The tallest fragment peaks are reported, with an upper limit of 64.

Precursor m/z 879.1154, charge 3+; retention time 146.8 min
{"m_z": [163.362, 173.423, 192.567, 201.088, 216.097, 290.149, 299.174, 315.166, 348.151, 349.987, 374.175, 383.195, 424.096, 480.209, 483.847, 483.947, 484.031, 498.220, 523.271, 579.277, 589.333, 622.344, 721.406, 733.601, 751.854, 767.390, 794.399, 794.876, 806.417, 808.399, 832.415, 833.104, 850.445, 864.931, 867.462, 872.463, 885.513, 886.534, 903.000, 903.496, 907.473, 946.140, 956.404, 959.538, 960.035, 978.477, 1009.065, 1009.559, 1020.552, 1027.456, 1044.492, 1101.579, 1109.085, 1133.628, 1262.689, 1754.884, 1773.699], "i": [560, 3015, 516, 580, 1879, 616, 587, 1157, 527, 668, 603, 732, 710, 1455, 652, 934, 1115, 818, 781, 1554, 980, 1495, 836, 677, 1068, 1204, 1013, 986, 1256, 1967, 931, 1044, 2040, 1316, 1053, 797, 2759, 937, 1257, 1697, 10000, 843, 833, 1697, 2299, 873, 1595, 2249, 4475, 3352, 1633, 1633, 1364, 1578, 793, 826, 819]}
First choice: AAFEEAEHAAKFAELLGEVVTSSTK
P(correct): 0.99
Modified residues: none; Molecular formula: C117H183N29O40; Precursor error: +2.5 ppm; Explained intensity: 42%; Residues the ladder does not order: A1-F3, E5-A9, K11-A13, T21-K25
Peak annotations: EA internal at 201.088, b3 at 290.149, y5 at 523.271, y6 at 622.344, y7 at 721.406, b14++ at 751.854, b15++ at 808.399, y8 at 850.445, b16++ at 864.931, y17-NH3++ at 867.462, y9 at 907.473, b9 at 956.404, y10 at 1020.552, b10 at 1027.456, y21++ at 1109.085, y11 at 1133.628, y12 at 1262.689

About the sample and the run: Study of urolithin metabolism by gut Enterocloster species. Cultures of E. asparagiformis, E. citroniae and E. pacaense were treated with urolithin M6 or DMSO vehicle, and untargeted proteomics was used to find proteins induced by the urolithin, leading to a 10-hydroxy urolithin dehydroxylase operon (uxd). Sample conditions: material: cell lysate; treatment: vehicle (DMSO); time: 4 h. The protease used was trypsin. The measurements were made on Orbitrap Fusion.